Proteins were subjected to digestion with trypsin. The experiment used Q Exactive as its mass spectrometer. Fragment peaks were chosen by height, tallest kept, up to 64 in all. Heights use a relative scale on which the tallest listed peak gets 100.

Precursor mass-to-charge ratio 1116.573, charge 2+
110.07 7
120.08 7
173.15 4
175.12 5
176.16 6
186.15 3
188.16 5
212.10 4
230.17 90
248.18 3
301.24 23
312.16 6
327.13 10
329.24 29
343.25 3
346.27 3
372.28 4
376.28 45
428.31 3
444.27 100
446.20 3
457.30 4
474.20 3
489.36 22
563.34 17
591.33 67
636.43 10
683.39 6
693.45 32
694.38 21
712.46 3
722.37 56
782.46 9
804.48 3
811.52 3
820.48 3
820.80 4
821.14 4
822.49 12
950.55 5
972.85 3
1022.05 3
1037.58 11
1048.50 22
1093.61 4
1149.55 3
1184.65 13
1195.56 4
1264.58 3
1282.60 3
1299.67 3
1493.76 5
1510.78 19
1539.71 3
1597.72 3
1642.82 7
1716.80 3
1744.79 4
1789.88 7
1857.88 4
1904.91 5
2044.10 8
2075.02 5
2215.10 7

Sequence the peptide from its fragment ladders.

With m/z 1116.573 and charge 2+, the precursor has a neutral mass of 2231.131 Da.

y ladder (C-terminus first), start = water + proton (19.018):
y1 376.28: +357.26 = K(+229.16)
y2 489.36: +113.08 = L/I
y3 636.43: +147.07 = F
y4 693.45: +57.02 = G
y5 822.49: +129.04 = E
y6 950.55: +128.06 = Q
y7 1037.58: +87.03 = S
y8 1184.65: +147.07 = F
y9 1299.67: +115.02 = D
y11 1510.78: +211.11 = a gap (could be N + P, in either order)
From the last y ion to the whole peptide (MH+): 721.36 = residues left unassigned

b series from the N-terminal end, starting value H+ (1.007):
b1 329.24: +328.23 = V with the terminal +229.16
b2 444.27: +115.03 = D
b3 591.33: +147.06 = F
b4 722.37: +131.04 = M
b 1048.50: +326.13 = a gap consistent with Y + Y
b 1195.56: +147.06 = F
b 1282.60: +87.04 = S
b 1539.71: +257.11 = a gap (could be A + W, or E + Q, in either order)

Result: [TMT6plex]-VDFM<gap 211.11>DFSQEGFLK[TMT6plex], incomplete where a mass is shown. Any L could be I.

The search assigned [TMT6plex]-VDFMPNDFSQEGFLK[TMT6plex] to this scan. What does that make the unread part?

PN weighs 211.096, for the gap of 211.11.
Peptide mass: 2231.134 Da (calculated).

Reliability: almost certain
Peak identities: 376.28 (y1); 489.36 (y2); 636.43 (y3); 693.45 (y4); 822.49 (y5); 950.55 (y6); 1037.58 (y7); 1184.65 (y8); 1299.67 (y9); 1510.78 (y11); 329.24 (b1); 444.27 (b2); 591.33 (b3); 722.37 (b4); 1048.50 (b7); 1195.56 (b8); 1282.60 (b9); 1539.71 (b11); 804.48 (y5-H2O); 1264.58 (b9-H2O); 301.24 (a1); 563.34 (a3); 694.38 (a4); 212.10 (internal PN); 327.13 (internal PND); 474.20 (internal PNDF); 120.08 (immonium F); 230.17 (tag ion)